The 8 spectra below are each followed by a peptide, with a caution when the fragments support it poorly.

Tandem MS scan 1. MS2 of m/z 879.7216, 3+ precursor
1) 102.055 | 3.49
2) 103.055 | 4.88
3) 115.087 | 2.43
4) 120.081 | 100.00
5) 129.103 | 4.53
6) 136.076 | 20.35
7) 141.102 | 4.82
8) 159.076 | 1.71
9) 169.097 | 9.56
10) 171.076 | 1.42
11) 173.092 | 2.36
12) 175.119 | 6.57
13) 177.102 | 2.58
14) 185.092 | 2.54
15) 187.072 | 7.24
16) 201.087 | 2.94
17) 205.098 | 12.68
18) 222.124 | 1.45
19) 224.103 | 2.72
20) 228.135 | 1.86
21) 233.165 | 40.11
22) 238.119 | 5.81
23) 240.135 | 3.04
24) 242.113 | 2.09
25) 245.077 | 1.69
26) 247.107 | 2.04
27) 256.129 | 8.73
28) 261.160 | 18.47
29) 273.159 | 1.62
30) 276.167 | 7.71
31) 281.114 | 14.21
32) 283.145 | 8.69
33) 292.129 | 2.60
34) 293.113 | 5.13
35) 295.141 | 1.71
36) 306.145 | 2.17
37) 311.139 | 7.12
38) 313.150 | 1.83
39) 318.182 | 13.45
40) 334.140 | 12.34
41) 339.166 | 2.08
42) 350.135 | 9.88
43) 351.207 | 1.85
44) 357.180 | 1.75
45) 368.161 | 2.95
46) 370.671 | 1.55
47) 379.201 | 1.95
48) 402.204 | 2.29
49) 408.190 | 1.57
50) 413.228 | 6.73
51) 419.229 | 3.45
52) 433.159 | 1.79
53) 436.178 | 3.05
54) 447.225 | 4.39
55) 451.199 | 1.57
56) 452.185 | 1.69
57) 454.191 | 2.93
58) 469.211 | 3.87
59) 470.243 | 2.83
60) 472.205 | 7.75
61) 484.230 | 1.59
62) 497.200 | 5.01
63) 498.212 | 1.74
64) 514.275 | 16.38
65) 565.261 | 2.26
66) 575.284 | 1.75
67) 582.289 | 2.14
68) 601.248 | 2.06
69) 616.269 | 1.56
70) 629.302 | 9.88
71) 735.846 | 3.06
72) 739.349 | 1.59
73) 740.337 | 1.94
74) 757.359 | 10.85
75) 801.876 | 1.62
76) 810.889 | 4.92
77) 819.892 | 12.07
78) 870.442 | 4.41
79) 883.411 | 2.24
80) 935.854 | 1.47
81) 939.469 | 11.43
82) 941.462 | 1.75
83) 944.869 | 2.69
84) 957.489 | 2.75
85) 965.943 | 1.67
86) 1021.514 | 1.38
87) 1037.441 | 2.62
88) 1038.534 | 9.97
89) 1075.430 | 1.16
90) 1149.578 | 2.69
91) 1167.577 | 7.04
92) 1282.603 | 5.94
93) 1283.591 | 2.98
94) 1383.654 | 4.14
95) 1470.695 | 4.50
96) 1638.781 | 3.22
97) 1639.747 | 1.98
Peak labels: y1 +R at 175.119 | y2 +T at 276.167 | y3 +H at 413.228 | y4 +T at 514.275 | y5 +D at 629.302 | y7 +LQ at 870.442 | y8 +S[Phospho] at 1037.441 | b2 +IF at 261.160 | b3 +G at 318.182 | b4 +E at 447.225 | b6 +YF at 757.359 | y5-H2O²⁺ at 306.145 | y6-NH3 at 740.337 | y6-NH3²⁺ at 370.671 | y8-H3PO4 at 939.469 | y9-H3PO4 at 1038.534 | y10-H3PO4 at 1167.577 | y11-H3PO4 at 1282.603 | y12-H3PO4 at 1383.654 | y13-H3PO4 at 1470.695 | y13-H3PO4²⁺ at 735.846 | y15-H3PO4 at 1638.781 | y15-H3PO4²⁺ at 819.892 | b6-H2O at 739.349 | a2 at 233.165 | a4 at 419.229 | int. PA-CO at 141.102 | int. AS at 159.076 | int. PA at 169.097 | int. FG-CO at 177.102 | int. SP at 185.092 | int. GE at 187.072 | int. FG at 205.098 | int. GSP-H2O at 224.103 | int. SPA-H2O at 238.119 | int. GSP at 242.113 | int. DE at 245.077 | int. SPA at 256.129 | int. YF-CO at 283.145 | int. FGS at 292.129 | int. EY at 293.113 | int. YF at 311.139 | int. GSPA at 313.150 | int. FGE at 334.140 | int. GEY at 350.135 | int. LQD at 357.180 | int. YFG at 368.161 | int. STDE at 433.159 | int. PASTD at 472.205 | int. PASTDE at 601.248 | immonium E at 102.055 | immonium F at 120.081 | immonium Y at 136.076
Top hit: IFGEYFGSPASTDEVS[Phospho]LQDTHTR
Confidence: almost certain, 99%
Molecular formula: C112H166N29O43P | Error: -0.1 ppm | Residues whose order the peaks leave open: I1-F2, Y5-F6, G7-V15, L17-Q18

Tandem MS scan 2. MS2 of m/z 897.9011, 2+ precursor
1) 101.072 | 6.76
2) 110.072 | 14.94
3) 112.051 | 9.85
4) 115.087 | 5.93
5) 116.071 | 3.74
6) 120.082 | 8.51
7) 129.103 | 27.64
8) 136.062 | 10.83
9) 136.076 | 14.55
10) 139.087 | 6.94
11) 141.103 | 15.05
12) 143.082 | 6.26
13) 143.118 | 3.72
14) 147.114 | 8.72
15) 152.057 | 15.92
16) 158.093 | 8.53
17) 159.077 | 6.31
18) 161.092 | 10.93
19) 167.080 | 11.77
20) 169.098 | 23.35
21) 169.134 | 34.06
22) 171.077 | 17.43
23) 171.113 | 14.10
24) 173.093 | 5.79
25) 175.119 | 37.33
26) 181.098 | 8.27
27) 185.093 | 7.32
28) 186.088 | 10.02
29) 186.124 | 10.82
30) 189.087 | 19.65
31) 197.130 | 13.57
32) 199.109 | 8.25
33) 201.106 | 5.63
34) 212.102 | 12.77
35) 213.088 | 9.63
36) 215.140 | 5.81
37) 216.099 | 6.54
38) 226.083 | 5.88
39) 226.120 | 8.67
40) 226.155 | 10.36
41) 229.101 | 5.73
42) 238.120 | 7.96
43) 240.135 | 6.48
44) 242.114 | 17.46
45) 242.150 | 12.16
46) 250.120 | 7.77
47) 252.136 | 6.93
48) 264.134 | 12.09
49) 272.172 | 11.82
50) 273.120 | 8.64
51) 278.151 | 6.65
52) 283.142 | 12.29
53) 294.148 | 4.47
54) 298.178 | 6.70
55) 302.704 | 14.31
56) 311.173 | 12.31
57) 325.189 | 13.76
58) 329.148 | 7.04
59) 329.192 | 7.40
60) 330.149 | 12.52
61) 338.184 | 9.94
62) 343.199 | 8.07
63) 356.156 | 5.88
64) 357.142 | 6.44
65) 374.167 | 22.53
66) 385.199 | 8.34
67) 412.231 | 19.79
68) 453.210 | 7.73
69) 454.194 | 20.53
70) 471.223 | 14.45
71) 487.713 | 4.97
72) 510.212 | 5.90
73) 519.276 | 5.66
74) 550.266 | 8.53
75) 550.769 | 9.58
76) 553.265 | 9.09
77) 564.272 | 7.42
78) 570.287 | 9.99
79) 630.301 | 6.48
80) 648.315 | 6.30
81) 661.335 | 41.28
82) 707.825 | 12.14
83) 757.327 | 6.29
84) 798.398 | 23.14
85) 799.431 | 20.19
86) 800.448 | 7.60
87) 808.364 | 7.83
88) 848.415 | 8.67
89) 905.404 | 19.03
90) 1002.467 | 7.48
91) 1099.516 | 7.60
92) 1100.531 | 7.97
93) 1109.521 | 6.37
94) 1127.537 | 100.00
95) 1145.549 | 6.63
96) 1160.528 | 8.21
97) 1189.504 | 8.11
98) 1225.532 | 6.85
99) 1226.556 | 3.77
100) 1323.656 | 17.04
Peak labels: y1 +R at 175.119 | y4 +PAS[Phospho] at 510.212 | b2 +TS at 189.087 | b4 +AN at 374.167 | b5 +P at 471.223 | b6 +V at 570.287 | y1-NH3 at 158.093 | y4-H3PO4 at 412.231 | y6-H3PO4 at 630.301 | y8-H3PO4 at 798.398 | y11-H3PO4 at 1127.537 | y11-H3PO4²⁺ at 564.272 | y13-H3PO4 at 1323.656 | b2-H2O at 171.077 | b3-H2O at 242.114 | b4-H2O at 356.156 | b4-NH3 at 357.142 | b5-H2O at 453.210 | b5-NH3 at 454.194 | b6-NH3 at 553.265 | a2 at 161.092 | int. SAN at 273.120 | int. ANP at 283.142 | int. NPV at 311.173 | int. PMT at 330.149
Top hit: TSANPVPMTPASMPAS[Phospho]R
Confidence: highly likely, 90%
Could also be: TSANPVPMTPAS[Phospho]MPASR - less likely, 5%
Localization is not certain.
Molecular formula: C71H120N21O27PS2 | Error: +1.9 ppm | Residues whose order the peaks leave open: T1-S2, A3-N4, P7-M13, P14-S16

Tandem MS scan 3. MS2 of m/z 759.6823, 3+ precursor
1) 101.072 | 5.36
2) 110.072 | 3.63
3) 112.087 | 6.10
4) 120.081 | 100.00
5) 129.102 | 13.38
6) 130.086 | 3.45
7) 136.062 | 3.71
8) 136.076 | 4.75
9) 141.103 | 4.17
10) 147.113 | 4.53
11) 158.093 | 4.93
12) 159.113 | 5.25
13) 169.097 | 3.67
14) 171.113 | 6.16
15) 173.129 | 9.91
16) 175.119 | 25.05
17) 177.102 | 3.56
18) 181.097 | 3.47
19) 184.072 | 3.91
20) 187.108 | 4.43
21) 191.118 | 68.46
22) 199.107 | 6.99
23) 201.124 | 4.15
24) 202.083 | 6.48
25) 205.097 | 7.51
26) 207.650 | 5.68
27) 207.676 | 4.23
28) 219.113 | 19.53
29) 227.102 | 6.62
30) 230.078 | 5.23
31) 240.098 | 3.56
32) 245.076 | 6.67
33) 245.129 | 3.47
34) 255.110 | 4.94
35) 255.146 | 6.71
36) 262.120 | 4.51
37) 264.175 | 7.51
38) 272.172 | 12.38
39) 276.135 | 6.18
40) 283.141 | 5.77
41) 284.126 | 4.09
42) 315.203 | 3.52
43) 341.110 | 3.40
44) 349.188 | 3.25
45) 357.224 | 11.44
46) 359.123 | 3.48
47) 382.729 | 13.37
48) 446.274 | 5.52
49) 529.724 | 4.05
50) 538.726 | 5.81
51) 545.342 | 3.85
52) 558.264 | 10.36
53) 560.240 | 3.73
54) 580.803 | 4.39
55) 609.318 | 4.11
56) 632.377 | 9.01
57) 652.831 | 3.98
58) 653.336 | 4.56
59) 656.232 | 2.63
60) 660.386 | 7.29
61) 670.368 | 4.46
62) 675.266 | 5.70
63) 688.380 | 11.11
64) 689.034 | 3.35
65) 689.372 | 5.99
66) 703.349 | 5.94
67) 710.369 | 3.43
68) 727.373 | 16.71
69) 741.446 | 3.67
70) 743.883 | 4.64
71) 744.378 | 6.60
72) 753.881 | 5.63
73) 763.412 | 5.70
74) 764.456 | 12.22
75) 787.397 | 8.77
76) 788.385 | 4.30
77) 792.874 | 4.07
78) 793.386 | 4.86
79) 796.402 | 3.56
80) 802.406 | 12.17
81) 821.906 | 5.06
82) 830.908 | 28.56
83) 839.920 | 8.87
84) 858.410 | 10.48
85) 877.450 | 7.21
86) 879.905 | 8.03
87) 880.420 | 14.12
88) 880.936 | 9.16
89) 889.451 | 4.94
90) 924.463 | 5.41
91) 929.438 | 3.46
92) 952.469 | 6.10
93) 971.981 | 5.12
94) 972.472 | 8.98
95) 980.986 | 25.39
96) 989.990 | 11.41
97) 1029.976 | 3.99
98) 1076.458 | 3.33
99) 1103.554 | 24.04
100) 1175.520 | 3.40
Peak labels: y1 +R at 175.119 | y4 +ASL at 446.274 | y5 +V at 545.342 | y6 +S at 632.377 | y7 +M at 763.412 | y8 +N at 877.450 | y10 +PE at 1103.554 | y14²⁺ at 792.874 | y16²⁺ +SS at 879.905 | y17²⁺ +V at 929.438 | y20²⁺ +GGS at 1029.976 | b2 +AF at 219.113 | b3 +G at 276.135 | y1-NH3 at 158.093 | y3-H2O at 357.224 | y14-H3PO4²⁺ at 743.883 | y15-H3PO4²⁺ at 787.397 | y16-H3PO4²⁺ at 830.908 | y19-H3PO4²⁺ at 952.469 | y20-H3PO4²⁺ at 980.986 | a2 at 191.118 | int. SV-CO at 159.113 | int. SV-H2O at 169.097 | int. VA at 171.113 | int. SL-CO at 173.129 | int. FG-CO at 177.102 | int. GGS-H2O at 184.072 | int. SV at 187.108 | int. PE-CO at 199.107 | int. SL at 201.124 | int. GGS at 202.083 | int. FG at 205.097 | int. PE at 227.102 | int. FGG at 262.120 | immonium R-NH3 at 112.087 | immonium F at 120.081 | y14-H3PO4²⁺+i at 744.378
Top hit: AFGGSVSSGSRT[Phospho]PENMSVASLR
Confidence: more likely than not, 70%
Could also be: AFGGSVSSGS[Phospho]RTPENMSVASLR - less likely, 25%
Localization is not certain.

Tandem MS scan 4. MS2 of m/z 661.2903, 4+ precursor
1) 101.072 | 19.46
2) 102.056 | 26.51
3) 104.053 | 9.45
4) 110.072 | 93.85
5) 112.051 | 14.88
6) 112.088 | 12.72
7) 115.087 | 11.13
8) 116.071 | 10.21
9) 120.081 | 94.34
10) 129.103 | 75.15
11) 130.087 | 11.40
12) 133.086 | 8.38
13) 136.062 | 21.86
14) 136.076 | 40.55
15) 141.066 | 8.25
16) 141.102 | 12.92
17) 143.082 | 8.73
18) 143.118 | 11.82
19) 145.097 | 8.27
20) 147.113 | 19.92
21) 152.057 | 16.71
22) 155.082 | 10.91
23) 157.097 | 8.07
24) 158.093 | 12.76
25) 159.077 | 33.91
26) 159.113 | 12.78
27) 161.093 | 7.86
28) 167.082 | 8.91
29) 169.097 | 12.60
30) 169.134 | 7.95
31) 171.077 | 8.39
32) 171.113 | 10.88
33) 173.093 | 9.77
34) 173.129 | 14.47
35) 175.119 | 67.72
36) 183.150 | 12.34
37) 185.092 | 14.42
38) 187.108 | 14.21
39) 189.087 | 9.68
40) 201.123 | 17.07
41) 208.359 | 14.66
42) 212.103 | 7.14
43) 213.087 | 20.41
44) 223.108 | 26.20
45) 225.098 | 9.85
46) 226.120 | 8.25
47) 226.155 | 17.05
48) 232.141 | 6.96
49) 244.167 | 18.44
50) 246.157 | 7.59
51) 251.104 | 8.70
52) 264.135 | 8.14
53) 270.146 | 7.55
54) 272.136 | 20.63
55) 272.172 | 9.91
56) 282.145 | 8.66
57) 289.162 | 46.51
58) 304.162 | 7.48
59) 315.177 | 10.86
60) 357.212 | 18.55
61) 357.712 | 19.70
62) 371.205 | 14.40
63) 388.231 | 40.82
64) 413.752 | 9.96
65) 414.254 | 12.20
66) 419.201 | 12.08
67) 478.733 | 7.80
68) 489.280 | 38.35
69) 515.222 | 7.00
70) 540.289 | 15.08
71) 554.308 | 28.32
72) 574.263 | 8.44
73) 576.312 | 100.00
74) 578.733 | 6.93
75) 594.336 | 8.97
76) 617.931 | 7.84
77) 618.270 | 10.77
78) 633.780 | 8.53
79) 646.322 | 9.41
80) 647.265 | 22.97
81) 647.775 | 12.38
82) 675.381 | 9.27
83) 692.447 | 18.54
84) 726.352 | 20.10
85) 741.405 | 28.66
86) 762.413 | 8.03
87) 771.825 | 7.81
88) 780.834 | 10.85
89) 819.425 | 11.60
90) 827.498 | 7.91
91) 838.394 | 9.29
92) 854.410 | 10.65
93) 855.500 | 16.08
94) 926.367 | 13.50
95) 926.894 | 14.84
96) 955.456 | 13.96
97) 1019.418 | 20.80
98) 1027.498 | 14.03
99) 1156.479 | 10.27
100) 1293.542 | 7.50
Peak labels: y1 +R at 175.119 | y2 +G at 232.141 | y3 +G at 289.162 | y4 +V at 388.231 | y5 +T at 489.280 | y6 +S at 576.312 | y7 +V at 675.381 | y8 +S at 762.413 | b2 +DR at 272.136 | y1-NH3 at 158.093 | y4-NH3 at 371.205 | b5-H3PO4 at 618.270 | b9-H3PO4 at 1019.418 | b10-H3PO4 at 1156.479 | b11-H3PO4 at 1293.542 | immonium H at 110.072 | immonium R-NH3 at 112.088 | immonium F at 120.081 | immonium Y at 136.076
Top hit: DRNYS[Phospho]NATDHHPSTFGSVSTVGGR
Confidence: more likely than not, 70%
Could also be: DRNYSNAT[Phospho]DHHPSTFGSVSTVGGR - less likely, 25%
Localization is not certain.

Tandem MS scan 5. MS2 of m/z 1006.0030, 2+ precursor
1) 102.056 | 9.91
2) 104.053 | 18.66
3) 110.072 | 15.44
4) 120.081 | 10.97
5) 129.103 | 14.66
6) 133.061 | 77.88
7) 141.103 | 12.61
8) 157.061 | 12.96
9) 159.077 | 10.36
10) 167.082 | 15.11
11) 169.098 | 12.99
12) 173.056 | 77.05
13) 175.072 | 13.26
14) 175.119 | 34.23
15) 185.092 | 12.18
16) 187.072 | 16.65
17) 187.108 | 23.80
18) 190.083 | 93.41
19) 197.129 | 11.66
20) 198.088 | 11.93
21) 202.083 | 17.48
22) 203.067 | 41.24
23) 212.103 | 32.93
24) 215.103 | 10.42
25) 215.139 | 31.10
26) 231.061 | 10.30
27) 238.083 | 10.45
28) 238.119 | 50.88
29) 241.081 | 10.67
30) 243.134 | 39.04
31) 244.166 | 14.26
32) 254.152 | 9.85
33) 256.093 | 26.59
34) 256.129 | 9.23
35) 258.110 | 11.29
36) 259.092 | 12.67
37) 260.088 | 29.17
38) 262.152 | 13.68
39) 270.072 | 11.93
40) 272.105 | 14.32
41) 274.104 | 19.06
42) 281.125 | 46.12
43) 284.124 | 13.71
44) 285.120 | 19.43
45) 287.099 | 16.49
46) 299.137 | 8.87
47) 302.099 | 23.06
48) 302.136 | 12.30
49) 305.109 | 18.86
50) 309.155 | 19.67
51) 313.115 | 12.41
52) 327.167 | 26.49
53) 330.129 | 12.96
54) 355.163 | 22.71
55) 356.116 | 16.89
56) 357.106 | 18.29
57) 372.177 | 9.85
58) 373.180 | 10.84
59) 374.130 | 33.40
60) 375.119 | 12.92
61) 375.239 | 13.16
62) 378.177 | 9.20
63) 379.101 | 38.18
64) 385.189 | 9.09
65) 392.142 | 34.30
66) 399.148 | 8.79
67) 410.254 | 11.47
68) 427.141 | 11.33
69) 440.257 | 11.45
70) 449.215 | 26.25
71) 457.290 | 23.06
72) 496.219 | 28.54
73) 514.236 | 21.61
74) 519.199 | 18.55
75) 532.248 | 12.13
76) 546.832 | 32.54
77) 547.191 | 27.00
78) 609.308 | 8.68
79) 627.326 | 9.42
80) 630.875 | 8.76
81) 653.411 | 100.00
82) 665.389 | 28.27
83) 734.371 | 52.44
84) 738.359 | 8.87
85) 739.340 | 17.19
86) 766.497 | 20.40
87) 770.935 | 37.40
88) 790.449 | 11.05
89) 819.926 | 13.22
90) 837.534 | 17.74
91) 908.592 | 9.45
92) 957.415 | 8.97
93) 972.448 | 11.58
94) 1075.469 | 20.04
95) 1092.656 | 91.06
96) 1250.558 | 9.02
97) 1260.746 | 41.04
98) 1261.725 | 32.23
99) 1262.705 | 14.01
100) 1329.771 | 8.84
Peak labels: y2 +PK at 244.166 | y4 +GR at 457.290 | y6 +PV at 653.411 | y7 +L at 766.497 | y8 +A at 837.534 | y11 +PSA at 1092.656 | y11²⁺ at 546.832 | y13 +PA at 1260.746 | y13²⁺ at 630.875 | y16²⁺ +PNS[Phospho] at 819.926 | b2 +EG at 187.072 | b3 +S at 274.104 | y1-H2O at 129.103 | y14-H3PO4 at 1329.771 | y14-H3PO4²⁺ at 665.389 | y16-H3PO4²⁺ at 770.935 | b3-H2O at 256.093 | b4-H2O at 355.163 | a1 at 102.056 | a2 at 159.077 | int. APS-H2O at 238.119 | int. PVG at 254.152 | int. APS at 256.129 | int. APSA at 327.167 | int. PNS[Phospho] at 379.101 | int. PVGR at 410.254 | int. PNS[Phospho]PA at 547.191
Top hit: EGSVPNS[Phospho]PAPSAALPVGRPK
Confidence: almost certain, 99%
Molecular formula: C84H140N25O30P | Error: -1.0 ppm | Residues whose order the peaks leave open: E1-G2, P5-S7, P8-A9, P10-A12, P15-V16, G17-R18, P19-K20

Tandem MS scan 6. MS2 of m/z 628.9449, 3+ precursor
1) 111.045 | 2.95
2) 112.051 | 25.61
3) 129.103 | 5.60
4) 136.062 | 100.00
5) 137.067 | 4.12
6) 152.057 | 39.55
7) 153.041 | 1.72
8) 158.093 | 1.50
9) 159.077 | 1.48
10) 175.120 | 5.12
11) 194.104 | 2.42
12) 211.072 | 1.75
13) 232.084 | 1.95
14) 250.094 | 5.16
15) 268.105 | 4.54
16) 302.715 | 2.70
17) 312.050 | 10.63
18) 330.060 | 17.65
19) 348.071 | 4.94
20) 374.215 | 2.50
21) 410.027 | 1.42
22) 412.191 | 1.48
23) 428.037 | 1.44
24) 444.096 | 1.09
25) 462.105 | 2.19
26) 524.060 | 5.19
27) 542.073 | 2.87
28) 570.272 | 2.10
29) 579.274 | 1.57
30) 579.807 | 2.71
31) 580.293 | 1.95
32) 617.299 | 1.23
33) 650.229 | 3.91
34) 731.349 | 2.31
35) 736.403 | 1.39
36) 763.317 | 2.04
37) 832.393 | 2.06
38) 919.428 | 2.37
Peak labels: y1 +R at 175.120 | y3 +AQ at 374.215 | y5 +QD at 617.299 | y6 +N at 731.349 | y7 +T at 832.393 | y8 +S at 919.428 | y1-NH3 at 158.093 | b4-H3PO4 at 412.191 | b6-H3PO4 at 570.272 | b6-H2O at 650.229 | b7-H2O at 763.317
Top hit: RAS[Phospho]DASINASTNQDAQR
Confidence: highly likely, 85%
Molecular formula: C69H118N27O33P | Error: +0.3 ppm | Residues whose order the peaks leave open: R1-A9, Q13-D14, A15-Q16

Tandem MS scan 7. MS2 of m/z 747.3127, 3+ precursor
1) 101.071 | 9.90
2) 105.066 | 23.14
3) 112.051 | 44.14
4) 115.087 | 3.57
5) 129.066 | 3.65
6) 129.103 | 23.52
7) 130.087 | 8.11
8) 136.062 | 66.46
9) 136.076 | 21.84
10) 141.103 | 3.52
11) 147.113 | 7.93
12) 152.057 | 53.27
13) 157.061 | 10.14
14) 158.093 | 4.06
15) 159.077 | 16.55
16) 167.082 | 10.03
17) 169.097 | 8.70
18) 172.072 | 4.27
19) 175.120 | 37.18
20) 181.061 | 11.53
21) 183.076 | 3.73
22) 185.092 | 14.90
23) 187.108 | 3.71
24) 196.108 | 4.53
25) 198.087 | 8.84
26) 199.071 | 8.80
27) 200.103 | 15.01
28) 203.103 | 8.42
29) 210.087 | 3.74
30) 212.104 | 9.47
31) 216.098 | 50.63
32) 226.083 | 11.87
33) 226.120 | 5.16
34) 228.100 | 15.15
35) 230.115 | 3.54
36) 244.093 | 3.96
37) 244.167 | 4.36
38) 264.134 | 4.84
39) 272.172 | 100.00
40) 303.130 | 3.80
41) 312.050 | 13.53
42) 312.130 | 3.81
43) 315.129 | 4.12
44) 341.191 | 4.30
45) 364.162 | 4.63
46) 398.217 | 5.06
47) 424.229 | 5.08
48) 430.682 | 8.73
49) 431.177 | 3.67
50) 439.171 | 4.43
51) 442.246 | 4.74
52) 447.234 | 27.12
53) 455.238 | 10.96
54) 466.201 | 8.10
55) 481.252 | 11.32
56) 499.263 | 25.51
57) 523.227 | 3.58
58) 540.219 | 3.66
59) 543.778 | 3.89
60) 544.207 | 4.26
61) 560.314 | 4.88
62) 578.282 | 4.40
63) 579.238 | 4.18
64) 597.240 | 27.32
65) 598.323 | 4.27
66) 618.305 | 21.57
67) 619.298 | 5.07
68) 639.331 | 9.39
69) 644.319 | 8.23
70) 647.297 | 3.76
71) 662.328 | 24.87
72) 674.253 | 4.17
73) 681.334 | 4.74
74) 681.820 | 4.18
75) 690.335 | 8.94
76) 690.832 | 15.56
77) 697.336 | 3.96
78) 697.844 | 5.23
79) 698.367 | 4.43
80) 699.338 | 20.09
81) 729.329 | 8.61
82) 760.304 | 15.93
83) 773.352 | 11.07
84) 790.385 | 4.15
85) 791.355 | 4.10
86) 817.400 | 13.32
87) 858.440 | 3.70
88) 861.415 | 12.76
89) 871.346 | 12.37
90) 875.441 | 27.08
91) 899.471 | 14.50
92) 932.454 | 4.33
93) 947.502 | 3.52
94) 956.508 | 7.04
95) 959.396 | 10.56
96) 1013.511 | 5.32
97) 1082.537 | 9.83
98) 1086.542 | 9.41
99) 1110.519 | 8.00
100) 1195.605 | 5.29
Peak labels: y1 +R at 175.120 | y2 +P at 272.172 | y3 +S[Phospho] at 439.171 | y4 +T at 540.219 | y5 +G at 597.240 | y6 +Y at 760.304 | y8 +AQ at 959.396 | b2 +SQ at 216.098 | b3 +S at 303.130 | y1-NH3 at 158.093 | y3-H3PO4 at 341.191 | y4-H3PO4 at 442.246 | y5-H3PO4 at 499.263 | y6-H3PO4 at 662.328 | y7-H3PO4 at 790.385 | y8-H3PO4 at 861.415 | y9-H3PO4 at 932.454 | b2-H2O at 198.087 | b2-NH3 at 199.071 | b7-H2O at 674.253 | int. SAA-H2O at 212.104 | int. SAA at 230.115 | immonium Q at 101.071 | immonium Y at 136.076
Top hit: SQSSNGMVSASSSAAQYGTS[Phospho]PR
Confidence: almost certain, 99%
Molecular formula: C85H139N28O39PS | Error: -2.2 ppm | Residues whose order the peaks leave open: S1-Q2, S4-A14, A15-Q16

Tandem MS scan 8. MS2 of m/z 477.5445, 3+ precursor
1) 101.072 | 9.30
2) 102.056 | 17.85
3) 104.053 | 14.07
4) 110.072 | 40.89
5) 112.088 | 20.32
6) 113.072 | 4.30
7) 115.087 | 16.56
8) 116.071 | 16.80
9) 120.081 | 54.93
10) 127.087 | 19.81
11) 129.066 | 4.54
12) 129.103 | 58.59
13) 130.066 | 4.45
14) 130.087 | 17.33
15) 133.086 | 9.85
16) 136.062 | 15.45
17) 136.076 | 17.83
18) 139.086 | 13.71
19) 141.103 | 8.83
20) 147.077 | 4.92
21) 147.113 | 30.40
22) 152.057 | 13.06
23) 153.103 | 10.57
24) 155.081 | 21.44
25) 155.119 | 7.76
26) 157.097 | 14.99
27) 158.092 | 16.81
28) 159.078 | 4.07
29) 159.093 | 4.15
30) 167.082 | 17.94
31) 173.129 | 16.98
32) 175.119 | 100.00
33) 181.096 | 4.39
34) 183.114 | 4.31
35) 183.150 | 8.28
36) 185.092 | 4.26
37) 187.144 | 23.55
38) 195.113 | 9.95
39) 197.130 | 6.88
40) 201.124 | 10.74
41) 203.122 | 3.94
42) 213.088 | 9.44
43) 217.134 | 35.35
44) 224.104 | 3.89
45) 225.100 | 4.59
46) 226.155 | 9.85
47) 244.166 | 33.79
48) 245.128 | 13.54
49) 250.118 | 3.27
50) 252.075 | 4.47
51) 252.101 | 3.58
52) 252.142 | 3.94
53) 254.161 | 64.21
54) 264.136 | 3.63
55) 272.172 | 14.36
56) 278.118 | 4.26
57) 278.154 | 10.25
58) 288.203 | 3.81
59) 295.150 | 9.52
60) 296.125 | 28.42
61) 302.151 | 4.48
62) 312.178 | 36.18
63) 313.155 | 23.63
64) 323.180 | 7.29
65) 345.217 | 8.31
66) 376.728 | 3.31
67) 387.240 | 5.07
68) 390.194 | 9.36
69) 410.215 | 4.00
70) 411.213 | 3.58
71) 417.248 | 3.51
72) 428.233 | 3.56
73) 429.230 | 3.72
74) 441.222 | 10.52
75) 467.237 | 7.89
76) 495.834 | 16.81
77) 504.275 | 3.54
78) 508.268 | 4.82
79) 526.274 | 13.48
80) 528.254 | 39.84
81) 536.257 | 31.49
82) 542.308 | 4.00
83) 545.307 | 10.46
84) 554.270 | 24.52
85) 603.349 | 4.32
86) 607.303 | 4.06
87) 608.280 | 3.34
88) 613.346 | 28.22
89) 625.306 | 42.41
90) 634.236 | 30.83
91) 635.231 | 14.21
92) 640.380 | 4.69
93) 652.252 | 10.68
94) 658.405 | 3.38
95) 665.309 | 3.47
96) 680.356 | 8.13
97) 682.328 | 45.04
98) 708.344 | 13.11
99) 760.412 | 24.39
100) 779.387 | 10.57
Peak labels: y1 +R at 175.119 | y2 +H at 312.178 | y3 +E at 441.222 | y4 +S at 528.254 | y5 +P at 625.306 | y5²⁺ at 313.155 | y6 +G at 682.328 | y7 +P at 779.387 | y7²⁺ at 390.194 | b2 +RP at 254.161 | b6 at 652.252 | y1-NH3 at 158.092 | y2-NH3 at 295.150 | y5-NH3 at 608.280 | b3-H3PO4 at 323.180 | b4-H3PO4 at 410.215 | b5-H3PO4 at 467.237 | b6-H3PO4 at 554.270 | b6-H2O at 634.236 | b8-H3PO4 at 708.344 | immonium E at 102.056 | immonium H at 110.072 | immonium R-NH3 at 112.088
Top hit: RPS[Phospho]SGSPGPSEHR
Confidence: about even, 55%
Could also be: RPSS[Phospho]GSPGPSEHR - less likely, 30%; RPSSGS[Phospho]PGPSEHR - less likely, 10%
Localization is not certain.

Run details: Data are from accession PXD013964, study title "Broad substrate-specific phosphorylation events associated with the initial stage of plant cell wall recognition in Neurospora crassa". Biological source: Neurospora crassa. Digested with trypsin. Instrument | Q Exactive.